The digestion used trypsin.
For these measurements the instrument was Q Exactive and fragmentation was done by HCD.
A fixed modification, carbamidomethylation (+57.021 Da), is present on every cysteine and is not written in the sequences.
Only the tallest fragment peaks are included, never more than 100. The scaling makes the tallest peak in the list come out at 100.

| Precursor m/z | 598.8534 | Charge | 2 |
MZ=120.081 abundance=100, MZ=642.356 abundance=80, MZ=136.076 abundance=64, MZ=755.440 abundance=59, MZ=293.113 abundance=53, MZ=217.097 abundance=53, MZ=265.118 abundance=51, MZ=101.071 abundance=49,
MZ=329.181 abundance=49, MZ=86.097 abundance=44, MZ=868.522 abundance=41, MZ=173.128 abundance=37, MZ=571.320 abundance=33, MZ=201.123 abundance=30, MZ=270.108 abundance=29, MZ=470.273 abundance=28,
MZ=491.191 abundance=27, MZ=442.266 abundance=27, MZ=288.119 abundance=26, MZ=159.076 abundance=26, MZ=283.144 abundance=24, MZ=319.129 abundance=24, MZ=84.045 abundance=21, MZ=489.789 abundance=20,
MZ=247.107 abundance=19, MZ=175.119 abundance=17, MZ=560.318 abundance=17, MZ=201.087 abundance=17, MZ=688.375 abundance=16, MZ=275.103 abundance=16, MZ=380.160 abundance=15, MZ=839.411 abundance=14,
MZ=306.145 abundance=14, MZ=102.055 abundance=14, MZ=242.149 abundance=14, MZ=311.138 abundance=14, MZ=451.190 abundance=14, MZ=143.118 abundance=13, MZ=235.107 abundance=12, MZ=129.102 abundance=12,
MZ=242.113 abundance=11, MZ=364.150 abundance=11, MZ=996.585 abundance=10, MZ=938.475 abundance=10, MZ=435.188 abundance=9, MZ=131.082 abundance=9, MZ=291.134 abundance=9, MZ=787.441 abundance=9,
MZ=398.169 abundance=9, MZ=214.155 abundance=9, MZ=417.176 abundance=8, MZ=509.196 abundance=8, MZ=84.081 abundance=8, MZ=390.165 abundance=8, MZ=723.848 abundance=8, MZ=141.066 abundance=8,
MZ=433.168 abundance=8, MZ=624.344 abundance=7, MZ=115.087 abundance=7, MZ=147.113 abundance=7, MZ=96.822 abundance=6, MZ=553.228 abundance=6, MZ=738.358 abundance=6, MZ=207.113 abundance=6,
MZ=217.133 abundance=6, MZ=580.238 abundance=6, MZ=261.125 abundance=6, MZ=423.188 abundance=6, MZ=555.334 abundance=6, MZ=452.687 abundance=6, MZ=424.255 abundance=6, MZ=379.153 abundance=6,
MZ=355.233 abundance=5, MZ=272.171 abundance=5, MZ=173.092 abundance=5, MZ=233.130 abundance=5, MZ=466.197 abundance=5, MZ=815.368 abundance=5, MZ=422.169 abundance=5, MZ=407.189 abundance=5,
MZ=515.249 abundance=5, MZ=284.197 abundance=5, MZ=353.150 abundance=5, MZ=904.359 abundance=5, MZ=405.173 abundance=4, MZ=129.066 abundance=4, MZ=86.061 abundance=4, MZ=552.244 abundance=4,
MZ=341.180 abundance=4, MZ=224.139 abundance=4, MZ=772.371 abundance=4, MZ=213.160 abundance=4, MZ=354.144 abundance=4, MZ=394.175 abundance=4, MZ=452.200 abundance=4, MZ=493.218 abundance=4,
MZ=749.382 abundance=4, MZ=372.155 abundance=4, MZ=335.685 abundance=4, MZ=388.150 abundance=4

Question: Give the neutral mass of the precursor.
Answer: 1195.692 Da, i.e. (m/z − 1.00728) × 2.

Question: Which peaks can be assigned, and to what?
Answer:
immonium Q-17	84.045
immonium L/I	86.097
immonium Q	101.071
a2	173.128
y1	175.119
b2	201.123
y2	272.171
b3	329.181
int LQL	355.233
b4-18	424.255
b4	442.266
y4	470.273
y9-18^2+	489.789
y10^2+	555.334
y5	571.320
y6-18	624.344
y6	642.356
y7	755.440
y8	868.522
y9	996.585

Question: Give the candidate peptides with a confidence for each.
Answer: SLQLIATPTPR
ID confidence: almost certain
Next best: nothing close

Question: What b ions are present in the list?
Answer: b2, b3 and b4.